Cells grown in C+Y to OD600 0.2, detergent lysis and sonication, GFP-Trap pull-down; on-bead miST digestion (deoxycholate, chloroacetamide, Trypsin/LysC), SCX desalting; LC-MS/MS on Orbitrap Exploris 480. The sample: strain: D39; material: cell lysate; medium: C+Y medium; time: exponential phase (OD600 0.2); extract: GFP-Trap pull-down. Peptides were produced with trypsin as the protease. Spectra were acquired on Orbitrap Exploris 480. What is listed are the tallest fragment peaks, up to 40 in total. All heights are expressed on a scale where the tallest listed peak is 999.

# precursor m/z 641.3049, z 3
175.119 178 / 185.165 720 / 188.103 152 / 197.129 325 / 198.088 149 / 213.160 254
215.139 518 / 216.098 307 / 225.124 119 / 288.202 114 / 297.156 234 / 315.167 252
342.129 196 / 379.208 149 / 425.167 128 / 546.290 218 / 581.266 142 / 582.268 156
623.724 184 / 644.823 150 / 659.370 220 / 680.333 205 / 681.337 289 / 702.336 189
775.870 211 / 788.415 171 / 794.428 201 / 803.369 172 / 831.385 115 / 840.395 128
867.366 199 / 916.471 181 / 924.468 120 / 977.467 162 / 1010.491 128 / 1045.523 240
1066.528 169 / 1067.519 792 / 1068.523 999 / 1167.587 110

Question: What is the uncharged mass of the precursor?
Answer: Using (m/z − 1.00728) × 3, the mass is 1920.893 Da.

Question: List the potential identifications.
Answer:
1) EIEFDDKEQELEELR 0.99

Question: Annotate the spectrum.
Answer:
m/z 175.119: y1
m/z 215.139: a2
m/z 225.124: b2-H2O
m/z 288.202: y2
m/z 546.290: y4
m/z 644.823: y10++
m/z 659.370: y5
m/z 702.336: y11++
m/z 775.870: y12++
m/z 788.415: y6
m/z 831.385: y13-H2O++
m/z 840.395: y13++
m/z 916.471: y7
m/z 1045.523: y8

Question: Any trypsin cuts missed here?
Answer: 1: after K7.